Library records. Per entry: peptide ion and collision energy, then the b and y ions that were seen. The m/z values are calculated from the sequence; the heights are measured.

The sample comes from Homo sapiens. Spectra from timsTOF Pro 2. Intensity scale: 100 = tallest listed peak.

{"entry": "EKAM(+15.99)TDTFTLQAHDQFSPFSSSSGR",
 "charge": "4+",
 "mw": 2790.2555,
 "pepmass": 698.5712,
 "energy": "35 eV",
 "data": [[290.638, 10, "y6++"], [319.172, 9, "y3"], [329.182, 11, "b3"], [406.204, 7, "y4"], [412.698, 10, "y8++"], [456.215, 9, "y9++"], [470.708, 9, "b8++"], [476.217, 6, "b4"], [493.237, 45, "y5"], [521.232, 9, "b9++"], [577.265, 13, "b5"], [577.774, 8, "b10++"], [580.269, 100, "y6"], [651.291, 8, "y12++"], [692.292, 8, "b6"], [719.821, 9, "y13++"], [727.337, 25, "y7"], [755.339, 2, "y14++"], [793.340, 6, "b7"], [803.364, 7, "b14++"], [819.369, 8, "y15++"], [824.390, 10, "y8"], [867.394, 16, "b15++"], [875.911, 20, "y16++"], [911.422, 10, "y9"], [926.435, 8, "y17++"], [940.408, 7, "b8"], [940.928, 9, "b16++"], [984.444, 25, "b17++"], [999.969, 16, "y18++"], [1041.456, 6, "b9"], [1058.490, 4, "y10"], [1108.006, 9, "y20++"], [1154.540, 6, "b10"], [1158.530, 3, "y21++"]]}

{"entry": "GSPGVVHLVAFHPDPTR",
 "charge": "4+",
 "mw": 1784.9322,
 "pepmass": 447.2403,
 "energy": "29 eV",
 "data": [[373.219, 87, "y3"], [459.264, 31, "b10++"], [488.246, 28, "y4"], [520.270, 18, "y9++"], [576.812, 53, "y10++"], [585.299, 100, "y5"], [694.875, 34, "y12++"], [722.358, 24, "y6"], [940.464, 31, "y8"]]}

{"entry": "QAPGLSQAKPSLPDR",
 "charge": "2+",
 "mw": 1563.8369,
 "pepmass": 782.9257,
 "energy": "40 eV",
 "data": [[297.156, 60, "b3"], [387.199, 100, "y3"], [467.261, 32, "b5"], [554.293, 81, "b6"], [684.367, 71, "y6"], [753.389, 39, "b8"], [812.462, 46, "y7"], [881.484, 37, "b9"], [883.500, 48, "y8"], [1011.558, 48, "y9"], [1098.590, 78, "y10"], [1365.749, 28, "y13"]]}

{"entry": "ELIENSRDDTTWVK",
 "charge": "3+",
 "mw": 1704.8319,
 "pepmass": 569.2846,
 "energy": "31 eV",
 "data": [[243.134, 22, "b2"], [432.261, 25, "y3"], [533.308, 30, "y4"], [536.749, 27, "b9++"], [554.275, 57, "y9++"], [587.273, 32, "b10++"], [611.297, 75, "y10++"], [634.356, 36, "y5"], [675.818, 100, "y11++"], [732.360, 37, "y12++"], [788.902, 39, "y13++"], [864.410, 36, "y7"], [1107.543, 32, "y9"], [1173.538, 20, "b10"], [1350.628, 16, "y11"]]}

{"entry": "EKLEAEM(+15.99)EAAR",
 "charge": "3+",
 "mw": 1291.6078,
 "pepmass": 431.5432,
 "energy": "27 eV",
 "data": [[246.156, 51, "y2"], [297.139, 43, "y5++"], [317.193, 65, "y3"], [371.229, 88, "b3"], [446.236, 100, "y4"], [500.271, 47, "b4"], [571.309, 57, "b5"], [593.271, 47, "y5"], [700.351, 53, "b6"], [793.351, 51, "y7"]]}

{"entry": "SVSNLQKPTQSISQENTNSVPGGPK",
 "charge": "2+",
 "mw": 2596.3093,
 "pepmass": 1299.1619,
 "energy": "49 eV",
 "data": [[455.261, 100, "y5"], [501.267, 90, "b5"], [757.420, 86, "b7"], [856.452, 65, "y9"], [1083.579, 54, "b10"], [1099.538, 49, "y11"]]}

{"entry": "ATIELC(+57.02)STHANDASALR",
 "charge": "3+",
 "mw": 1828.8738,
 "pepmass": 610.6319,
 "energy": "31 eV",
 "data": [[415.219, 14, "b4"], [446.272, 42, "y4"], [517.309, 63, "y5"], [528.265, 50, "y10++"], [528.303, 41, "b5"], [571.781, 66, "y11++"], [632.336, 27, "y6"], [651.796, 83, "y12++"], [688.333, 30, "b6"], [708.338, 100, "y13++"], [746.379, 26, "y7"], [772.860, 88, "y14++"], [817.416, 35, "y8"], [829.402, 52, "y15++"], [879.926, 44, "y16++"], [954.475, 43, "y9"], [1055.523, 36, "y10"], [1142.555, 33, "y11"], [1302.586, 15, "y12"]]}

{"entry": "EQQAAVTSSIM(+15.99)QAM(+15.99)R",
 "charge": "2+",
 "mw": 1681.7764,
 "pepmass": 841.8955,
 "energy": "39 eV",
 "data": [[258.108, 100, "b2"], [322.154, 97, "y2"], [457.204, 66, "b4"], [528.241, 78, "b5"], [627.310, 54, "b6"], [728.357, 46, "b7"], [781.370, 71, "y6"], [815.389, 87, "b8"], [868.402, 58, "y7"], [955.434, 60, "y8"], [1015.505, 61, "b10"], [1056.481, 58, "y9"], [1155.550, 72, "y10"]]}

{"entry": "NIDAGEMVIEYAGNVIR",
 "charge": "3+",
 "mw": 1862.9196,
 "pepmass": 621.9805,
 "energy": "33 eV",
 "data": [[288.203, 68, "y2"], [343.161, 57, "b3"], [501.314, 21, "y4"], [558.336, 21, "y5"], [600.262, 65, "b6"], [629.373, 55, "y6"], [731.303, 74, "b7"], [792.436, 100, "y7"], [830.371, 49, "b8"], [921.479, 71, "y8"], [1034.563, 46, "y9"], [1072.498, 53, "b10"]]}

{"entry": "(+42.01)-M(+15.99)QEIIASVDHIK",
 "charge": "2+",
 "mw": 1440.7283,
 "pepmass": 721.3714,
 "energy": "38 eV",
 "data": [[318.112, 44, "b2"], [397.256, 41, "y3"], [447.154, 95, "b3"], [560.238, 40, "b4"], [611.351, 64, "y5"], [673.323, 33, "b5"], [698.383, 32, "y6"], [744.360, 17, "b6"], [769.420, 44, "y7"], [831.392, 24, "b7"], [882.504, 100, "y8"], [995.588, 31, "y9"], [1124.631, 43, "y10"], [1252.690, 14, "y11"]]}

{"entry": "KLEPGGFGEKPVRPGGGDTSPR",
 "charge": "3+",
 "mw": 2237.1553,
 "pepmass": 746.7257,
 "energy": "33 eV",
 "data": [[371.229, 55, "b3"], [460.251, 47, "y4"], [598.313, 61, "y12++"], [662.360, 77, "y13++"], [698.391, 61, "b13++"], [746.343, 43, "y8"], [843.396, 24, "y9"], [857.437, 74, "y17++"], [885.948, 58, "y18++"], [889.963, 54, "b18++"], [915.457, 39, "b9"], [934.474, 95, "y19++"], [998.995, 51, "y20++"], [999.497, 100, "y10"]]}

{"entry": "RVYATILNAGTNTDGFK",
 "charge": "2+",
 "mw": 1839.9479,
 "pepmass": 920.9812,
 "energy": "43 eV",
 "data": [[351.203, 79, "y3"], [419.240, 100, "b3"], [466.230, 67, "y4"], [567.277, 40, "y5"], [681.320, 43, "y6"], [704.409, 43, "b6"], [782.368, 49, "y7"], [817.493, 54, "b7"], [839.389, 63, "y8"], [931.536, 92, "b8"], [1002.573, 45, "b9"], [1024.469, 25, "y10"], [1137.553, 40, "y11"], [1160.642, 20, "b11"], [1274.685, 70, "b12"]]}